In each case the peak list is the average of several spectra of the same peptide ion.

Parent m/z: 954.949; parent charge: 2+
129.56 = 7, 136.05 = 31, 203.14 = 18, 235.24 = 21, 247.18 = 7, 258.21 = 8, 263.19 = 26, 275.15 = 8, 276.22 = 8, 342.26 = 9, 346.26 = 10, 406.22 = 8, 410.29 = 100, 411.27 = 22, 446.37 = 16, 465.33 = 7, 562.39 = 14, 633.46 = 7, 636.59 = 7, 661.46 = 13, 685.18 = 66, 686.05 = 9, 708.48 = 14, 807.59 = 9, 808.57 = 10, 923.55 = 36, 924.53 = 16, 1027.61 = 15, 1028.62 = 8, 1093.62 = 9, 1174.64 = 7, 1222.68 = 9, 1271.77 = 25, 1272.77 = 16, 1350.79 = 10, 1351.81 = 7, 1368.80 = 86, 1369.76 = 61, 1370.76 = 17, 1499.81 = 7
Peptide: YVM[+15.9949]MPPFGYVFDGIEK
Chance of being right: 98%
Modifications: oxidation on M3
Formula: C91H129N17O24S2
Theoretical neutral mass: 1907.8838 Da
Matched intensity: 68%
Residues whose order the peaks leave open: Y1-V2, G8-Y9, F11-D12, G13-I14, E15-K16
Peaks accounted for: 235.24 [a2+], 258.21 [y2-H2O+], 263.19 [b2+], 276.22 [y2+], 410.29 [b3+], 411.27 [b3+ isotope], 446.37 [y4+], 636.59 [y11++], 685.18 [y12++], 708.48 [y6+], 807.59 [y7+], 1027.61 [y9+], 1028.62 [y9+ isotope], 1174.64 [y10+], 1271.77 [y11+], 1272.77 [y11+ isotope], 1350.79 [y12-H2O+], 1368.80 [y12+], 1369.76 [y12+ isotope], 1499.81 [y13+]

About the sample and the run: The specimen is from Zea mays. Fragmentation = HCD. Low-resolution MS/MS; allow 0.5 m/z on fragment masses.